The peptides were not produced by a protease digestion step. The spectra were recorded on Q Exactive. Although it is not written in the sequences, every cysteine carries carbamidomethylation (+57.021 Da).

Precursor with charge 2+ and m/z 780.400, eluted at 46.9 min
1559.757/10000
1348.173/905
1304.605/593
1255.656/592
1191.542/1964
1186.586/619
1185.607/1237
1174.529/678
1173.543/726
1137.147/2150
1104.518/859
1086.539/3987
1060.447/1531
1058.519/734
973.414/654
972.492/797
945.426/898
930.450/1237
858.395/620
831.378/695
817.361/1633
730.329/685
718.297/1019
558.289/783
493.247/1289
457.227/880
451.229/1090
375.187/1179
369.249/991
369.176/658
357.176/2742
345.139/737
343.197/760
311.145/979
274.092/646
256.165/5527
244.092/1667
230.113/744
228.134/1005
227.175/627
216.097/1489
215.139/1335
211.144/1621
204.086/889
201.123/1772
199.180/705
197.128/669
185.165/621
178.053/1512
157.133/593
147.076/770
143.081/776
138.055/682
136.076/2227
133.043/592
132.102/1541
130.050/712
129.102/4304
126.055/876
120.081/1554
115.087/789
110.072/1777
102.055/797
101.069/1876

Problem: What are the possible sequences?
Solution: AAILSGDKSENVQDL
ID confidence: 99%
Lower-ranked matches: none close

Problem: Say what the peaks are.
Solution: 102.055 (imm(E)), 115.087 (a2), 132.102 (y1), 143.081 (b2), 256.165 (b3), 357.176 (y3-H2O), 369.249 (b4), 375.187 (y3), 457.227 (y4-NH3), 972.492 (b10), 1086.539 (b11), 1104.518 (y10), 1173.543 (y11-H2O), 1174.529 (y11-NH3), 1185.607 (b12), 1191.542 (y11)

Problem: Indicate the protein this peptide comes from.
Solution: Heat shock cognate 71 kDa protein (Hspa8, P63017), residues 377 to 391.

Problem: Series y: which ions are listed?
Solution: y1, y3, y10 and y11.